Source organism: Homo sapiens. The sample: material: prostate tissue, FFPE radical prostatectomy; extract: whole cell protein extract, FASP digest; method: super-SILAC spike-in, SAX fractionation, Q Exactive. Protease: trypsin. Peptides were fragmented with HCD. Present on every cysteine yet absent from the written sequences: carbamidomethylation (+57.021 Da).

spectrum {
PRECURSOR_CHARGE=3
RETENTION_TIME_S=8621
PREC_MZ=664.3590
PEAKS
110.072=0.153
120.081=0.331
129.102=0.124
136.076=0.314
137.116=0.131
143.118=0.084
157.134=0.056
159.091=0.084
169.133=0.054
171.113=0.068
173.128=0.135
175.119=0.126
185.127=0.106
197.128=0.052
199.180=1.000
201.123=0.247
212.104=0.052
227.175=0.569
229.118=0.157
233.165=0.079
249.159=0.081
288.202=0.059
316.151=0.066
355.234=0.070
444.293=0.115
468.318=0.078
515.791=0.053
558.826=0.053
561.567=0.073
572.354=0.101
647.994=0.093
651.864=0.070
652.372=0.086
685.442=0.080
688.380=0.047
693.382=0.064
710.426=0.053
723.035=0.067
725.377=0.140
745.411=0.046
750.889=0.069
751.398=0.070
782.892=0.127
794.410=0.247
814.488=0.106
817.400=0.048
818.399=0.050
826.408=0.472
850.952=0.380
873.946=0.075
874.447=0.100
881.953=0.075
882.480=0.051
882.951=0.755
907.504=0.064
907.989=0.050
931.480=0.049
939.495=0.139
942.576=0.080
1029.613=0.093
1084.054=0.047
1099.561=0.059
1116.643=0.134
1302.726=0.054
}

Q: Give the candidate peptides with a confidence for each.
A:
* LLLSDM[Oxidation]WSSKELQGVLR (prob. 0.99)

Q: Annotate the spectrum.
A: 159.09 Imm-W | 173.13 int LS-CO | 175.12 y1 | 199.18 a2 | 201.12 int LS | 227.18 b2 | 288.20 y2 | 316.15 int LSD | 444.29 y4 | 558.83 y10 2+ | 572.35 y5 | 651.86 y11 2+ | 685.44 y6 | 693.38 y12-CH4SO 2+ | 725.38 y12 2+ | 782.89 y13 2+ | 794.41 y14-CH4SO 2+ | 814.49 y7 | 817.40 y14-H2O 2+ | 826.41 y14 2+ | 850.95 y15-CH4SO 2+ | 873.95 y15-H2O 2+ | 874.45 y15-NH3 2+ | 882.95 y15 2+ | 939.50 y16 2+ | 942.58 y8 | 1029.61 y9 | 1116.64 y10 | 1302.73 y11

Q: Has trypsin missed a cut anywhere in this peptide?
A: Cleavage was missed after K10, for a total of 1.

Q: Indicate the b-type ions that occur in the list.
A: b2.